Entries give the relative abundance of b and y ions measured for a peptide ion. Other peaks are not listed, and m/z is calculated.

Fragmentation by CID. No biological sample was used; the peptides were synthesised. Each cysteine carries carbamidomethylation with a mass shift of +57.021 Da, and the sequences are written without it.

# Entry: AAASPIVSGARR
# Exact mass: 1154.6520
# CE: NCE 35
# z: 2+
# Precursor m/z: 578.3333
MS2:
* 175.12   19 = y1
* 214.12   7 = b3
* 301.15   13 = b4
* 323.19   5 = y6++
* 331.22   3 = y2
* 379.74   4 = y7++
* 398.20   6 = b5
* 402.26   2 = y3
* 428.26   100 = y8++
* 459.28   11 = y4
* 471.78   49 = y9++
* 491.28   1 = b11++
* 507.30   31 = y10++
* 511.29   9 = b6
* 542.81   17 = y11++
* 546.31   47 = y5
* 610.36   5 = b7
* 645.38   15 = y6
* 697.39   3 = b8
* 754.41   2 = b9
* 758.46   5 = y7
* 825.45   2 = b10
* 855.52   30 = y8
* 942.55   3 = y9
* 981.55   38 = b11
* 1013.59   2 = y10

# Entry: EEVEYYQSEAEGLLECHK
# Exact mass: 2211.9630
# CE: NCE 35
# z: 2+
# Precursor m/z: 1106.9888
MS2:
* 358.16   2 = b3
* 444.20   15 = y3
* 487.20   4 = b4
* 528.76   1 = y9++
* 573.24   17 = y4
* 650.27   7 = b5
* 686.33   33 = y5
* 700.83   2 = y12++
* 782.36   8 = y13++
* 799.41   9 = y6
* 813.33   10 = b6
* 856.43   78 = y7
* 863.89   32 = y14++
* 928.41   27 = y15++
* 941.39   10 = b7
* 977.95   30 = y16++
* 985.48   37 = y8
* 1028.42   6 = b8
* 1033.94   8 = b17++
* 1042.47   7 = y17++
* 1056.51   63 = y9
* 1157.46   7 = b9
* 1185.56   31 = y10
* 1228.50   11 = b10
* 1272.59   100 = y11
* 1357.54   15 = b11
* 1400.65   47 = y12
* 1414.56   6 = b12
* 1527.65   12 = b13
* 1563.71   73 = y13
* 1640.73   7 = b14
* 1726.77   22 = y14
* 1769.78   7 = b15
* 1855.82   6 = y15
* 1929.81   2 = b16

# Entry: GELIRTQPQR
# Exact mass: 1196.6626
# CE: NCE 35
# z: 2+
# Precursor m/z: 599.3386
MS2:
* 175.12   6 = y1
* 187.07   4 = b2
* 300.16   13 = b3
* 303.18   2 = y2
* 393.22   3 = y6++
* 399.73   14 = b7++
* 400.23   26 = y3
* 413.24   5 = b4
* 449.76   4 = y7++
* 506.31   100 = y8++
* 512.28   1 = b9++
* 528.29   10 = y4
* 569.34   13 = b5
* 570.83   4 = y9++
* 629.34   34 = y5
* 670.39   5 = b6
* 785.44   2 = y6
* 798.45   42 = b7
* 1023.56   27 = b9

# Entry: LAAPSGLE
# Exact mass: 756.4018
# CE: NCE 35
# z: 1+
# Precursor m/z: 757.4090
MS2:
* 440.25   1 = b5
* 497.27   7 = b6
* 502.25   100 = y5
* 573.29   36 = y6
* 610.36   42 = b7

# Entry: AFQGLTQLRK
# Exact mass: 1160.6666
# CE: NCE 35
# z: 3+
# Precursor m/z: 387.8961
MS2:
* 219.11   13 = b2
* 347.17   2 = b3
* 408.26   26 = y7++
* 472.29   100 = y8++
* 545.82   10 = y9++